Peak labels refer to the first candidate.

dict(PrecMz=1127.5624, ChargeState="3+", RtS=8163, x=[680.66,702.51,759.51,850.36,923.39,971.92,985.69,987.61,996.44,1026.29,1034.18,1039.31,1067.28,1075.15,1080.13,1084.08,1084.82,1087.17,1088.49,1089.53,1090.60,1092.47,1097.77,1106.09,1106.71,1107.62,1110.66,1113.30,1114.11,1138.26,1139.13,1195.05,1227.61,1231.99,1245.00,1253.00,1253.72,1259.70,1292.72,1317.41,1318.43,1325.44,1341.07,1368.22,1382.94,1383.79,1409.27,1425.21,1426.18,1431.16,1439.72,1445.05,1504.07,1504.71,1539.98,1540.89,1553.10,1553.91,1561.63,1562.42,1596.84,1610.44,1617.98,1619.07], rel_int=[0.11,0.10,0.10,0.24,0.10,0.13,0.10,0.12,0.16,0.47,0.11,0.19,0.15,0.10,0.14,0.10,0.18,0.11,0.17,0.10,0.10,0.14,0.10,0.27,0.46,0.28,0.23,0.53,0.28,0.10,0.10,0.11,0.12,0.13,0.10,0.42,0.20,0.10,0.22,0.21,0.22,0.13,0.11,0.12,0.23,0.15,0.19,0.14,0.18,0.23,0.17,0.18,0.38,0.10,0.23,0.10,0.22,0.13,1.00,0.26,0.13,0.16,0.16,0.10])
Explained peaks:
1106.71: y9
1259.70: y23 2+
1026.29: y28 3+
1090.60: b10
1039.31: b19 2+
1138.26: b21 2+
1195.05: b22 2+
1253.00: b23 2+
1317.41: b24 2+
1382.94: b25 2+
1504.07: b27 2+
1561.63: b28 2+
1617.98: b29 2+
1088.49: b20 2+ or y9-H2O
1107.62: y9 isotope
ID: (carb)-FDAVC(cam)ARGGLLRPIEGGTYVVNDEMIEDLK
Certainty: 55%
Neutral mass: 3379.665 Da

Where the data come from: The specimen is from Bacillus subtilis subsp. subtilis str. 168. The sample: strain: 168 trp+; material: cells; extract: Lys-C digest; method: LTQ Orbitrap Elite, CID. Acquired with CID fragmentation. MS2 resolution: low (0.5 m/z tolerance).